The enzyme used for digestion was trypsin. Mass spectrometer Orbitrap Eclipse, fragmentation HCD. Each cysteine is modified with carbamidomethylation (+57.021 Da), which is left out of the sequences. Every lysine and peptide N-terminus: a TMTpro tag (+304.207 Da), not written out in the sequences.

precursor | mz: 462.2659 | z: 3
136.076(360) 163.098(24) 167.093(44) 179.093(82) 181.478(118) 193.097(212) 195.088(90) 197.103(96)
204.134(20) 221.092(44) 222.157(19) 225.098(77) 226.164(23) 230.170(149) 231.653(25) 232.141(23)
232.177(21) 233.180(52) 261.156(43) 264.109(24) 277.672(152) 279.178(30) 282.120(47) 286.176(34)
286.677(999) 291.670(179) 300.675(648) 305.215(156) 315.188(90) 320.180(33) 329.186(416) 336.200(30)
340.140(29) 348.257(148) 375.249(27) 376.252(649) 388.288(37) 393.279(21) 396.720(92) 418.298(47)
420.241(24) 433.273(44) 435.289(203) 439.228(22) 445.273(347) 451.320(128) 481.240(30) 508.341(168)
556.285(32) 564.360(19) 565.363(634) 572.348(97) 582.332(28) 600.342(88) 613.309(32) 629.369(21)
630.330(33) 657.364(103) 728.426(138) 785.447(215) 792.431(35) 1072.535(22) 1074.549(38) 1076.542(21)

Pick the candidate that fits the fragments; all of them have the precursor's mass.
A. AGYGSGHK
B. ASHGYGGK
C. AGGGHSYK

B, sequence ASHGYGGK. Count the b and y ions that match: 4 for A, 12 for B and 4 for C.

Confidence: 99%
Matched peaks: Y immonium = 136.076; int HG-CO = 167.093; int GY-CO = 193.097; int HG = 195.088; int SH-CO = 197.103; int GY = 221.092; int SH = 225.098; y1^2+ = 226.164; int SHG-H2O = 264.109; int SHG = 282.120; b3-H2O^2+ = 291.670; b3^2+ = 300.675; intact tag = 305.215; b4-H2O^2+ = 320.180; b4^2+ = 329.186; a1 = 348.257; b1 = 376.252; a2 = 435.289; b6^2+ = 439.228; b2-H2O = 445.273; y1 = 451.320; y2 = 508.341; y3 = 565.363; a3 = 572.348; b3-H2O = 582.332; b3 = 600.342; a4 = 629.369; b4 = 657.364; y4 = 728.426; y5 = 785.447